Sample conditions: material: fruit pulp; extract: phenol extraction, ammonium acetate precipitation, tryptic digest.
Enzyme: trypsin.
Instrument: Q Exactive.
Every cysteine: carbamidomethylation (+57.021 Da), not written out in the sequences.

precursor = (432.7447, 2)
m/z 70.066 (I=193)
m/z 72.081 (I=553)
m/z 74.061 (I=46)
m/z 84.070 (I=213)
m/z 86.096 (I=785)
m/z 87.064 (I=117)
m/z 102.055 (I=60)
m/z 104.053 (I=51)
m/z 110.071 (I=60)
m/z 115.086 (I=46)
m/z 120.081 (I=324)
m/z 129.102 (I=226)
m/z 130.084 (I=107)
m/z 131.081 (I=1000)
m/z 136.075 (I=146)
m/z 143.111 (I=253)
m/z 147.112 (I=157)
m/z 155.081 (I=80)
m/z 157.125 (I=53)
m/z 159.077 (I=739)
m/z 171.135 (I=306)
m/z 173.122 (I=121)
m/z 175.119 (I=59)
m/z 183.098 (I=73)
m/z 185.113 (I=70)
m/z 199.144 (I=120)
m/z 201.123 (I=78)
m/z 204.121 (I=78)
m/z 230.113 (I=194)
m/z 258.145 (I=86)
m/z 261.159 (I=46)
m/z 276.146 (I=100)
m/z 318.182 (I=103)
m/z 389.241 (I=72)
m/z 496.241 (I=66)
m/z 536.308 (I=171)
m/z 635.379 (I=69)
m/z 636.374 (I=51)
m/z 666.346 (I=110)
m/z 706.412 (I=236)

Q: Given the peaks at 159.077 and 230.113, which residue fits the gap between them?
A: Gap 71.036: alanine (A), residue mass 71.037.

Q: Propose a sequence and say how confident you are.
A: SAAVFLEK
ID confidence: 0.99

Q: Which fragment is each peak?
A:
147.112 → y1
389.241 → y3
536.308 → y4
635.379 → y5
706.412 → y6
159.077 → b2
230.113 → b3
129.102 → y1-H2O
130.084 → y1-NH3
258.145 → y2-H2O
131.081 → a2
261.159 → int FL
318.182 → int AVF
72.081 → V immonium
86.096 → L/I immonium
102.055 → E immonium
120.081 → F immonium

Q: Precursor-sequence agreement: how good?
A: The m/z should be 432.7449 in theory, so the error is -0.5 ppm.